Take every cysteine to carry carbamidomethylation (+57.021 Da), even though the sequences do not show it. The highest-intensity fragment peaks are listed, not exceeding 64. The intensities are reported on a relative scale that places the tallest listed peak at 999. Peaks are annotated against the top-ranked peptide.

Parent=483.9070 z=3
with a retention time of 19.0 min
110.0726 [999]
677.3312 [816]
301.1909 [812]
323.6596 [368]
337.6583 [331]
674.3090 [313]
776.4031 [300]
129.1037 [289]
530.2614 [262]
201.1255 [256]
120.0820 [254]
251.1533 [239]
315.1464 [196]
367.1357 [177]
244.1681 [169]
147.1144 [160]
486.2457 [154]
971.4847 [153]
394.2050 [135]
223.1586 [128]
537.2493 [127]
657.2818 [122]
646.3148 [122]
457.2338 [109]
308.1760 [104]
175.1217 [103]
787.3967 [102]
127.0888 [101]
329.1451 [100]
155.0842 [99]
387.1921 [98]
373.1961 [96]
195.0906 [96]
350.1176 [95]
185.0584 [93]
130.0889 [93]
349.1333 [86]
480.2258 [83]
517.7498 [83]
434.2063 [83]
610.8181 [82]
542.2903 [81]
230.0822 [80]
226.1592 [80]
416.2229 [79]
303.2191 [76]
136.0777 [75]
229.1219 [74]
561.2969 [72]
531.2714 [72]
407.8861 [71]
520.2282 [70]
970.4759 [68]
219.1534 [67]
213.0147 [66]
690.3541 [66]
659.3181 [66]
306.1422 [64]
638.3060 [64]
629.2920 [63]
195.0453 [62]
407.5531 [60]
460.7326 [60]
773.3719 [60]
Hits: no reliable match
Measured neutral mass: 1448.699 Da

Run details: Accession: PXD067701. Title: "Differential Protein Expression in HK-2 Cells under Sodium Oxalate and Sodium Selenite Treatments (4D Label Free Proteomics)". The sample was prepared from Homo sapiens. Sample details: strain: HK-2; material: cells; treatment: sodium oxalate. The proteins were cleaved with trypsin. The measurements used Q Exactive as the mass spectrometer and HCD for fragmentation.